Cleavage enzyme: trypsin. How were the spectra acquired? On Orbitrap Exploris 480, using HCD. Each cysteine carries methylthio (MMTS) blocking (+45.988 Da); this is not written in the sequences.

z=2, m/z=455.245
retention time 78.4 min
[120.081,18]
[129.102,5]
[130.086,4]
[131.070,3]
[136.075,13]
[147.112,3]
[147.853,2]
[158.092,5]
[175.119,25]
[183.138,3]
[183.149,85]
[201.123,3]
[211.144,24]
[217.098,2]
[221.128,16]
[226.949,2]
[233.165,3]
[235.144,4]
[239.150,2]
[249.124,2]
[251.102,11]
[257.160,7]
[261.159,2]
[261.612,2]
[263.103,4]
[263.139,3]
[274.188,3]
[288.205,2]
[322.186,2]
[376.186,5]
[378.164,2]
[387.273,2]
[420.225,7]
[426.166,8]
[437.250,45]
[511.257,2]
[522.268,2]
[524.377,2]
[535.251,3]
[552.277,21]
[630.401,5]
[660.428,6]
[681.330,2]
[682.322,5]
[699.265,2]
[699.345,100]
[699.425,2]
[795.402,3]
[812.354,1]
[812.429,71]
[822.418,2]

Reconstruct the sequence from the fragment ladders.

Precursor m/z 455.245, charge 2+, neutral mass 908.475 Da.

y series | from C-terminus | start H2O + H+ (19.018):
y1 175.119: +156.101 = R
y2 274.188: +99.069 = V
y3 437.250: +163.062 = Y
y4 552.277: +115.027 = D
y5 699.345: +147.068 = F
y6 812.429: +113.084 = L/I
The last y ion falls 97.05 short of MH+, which corresponds to P

Matched to PLFDYVR, 908.476 Da calc. Telling L from I takes more than these masses.

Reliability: strong
Ion assignments:
imm(F) 120.081
imm(Y) 136.075
y(1)-17 158.092
y(1) 175.119
a(2) 183.149
b(2) 211.144
int. LF-28 233.165
int. YV-28 235.144
y(2)-17 257.160
int. LF 261.159
int. FD 263.103
int. YV 263.139
y(2) 274.188
int. LFD 376.186
int. DYV 378.164
y(3)-17 420.225
int. FDY 426.166
y(3) 437.250
y(4)-17 535.251
y(4) 552.277
y(5)-18 681.330
y(5)-17 682.322
y(5) 699.345
y(6)-17 795.402
y(6) 812.429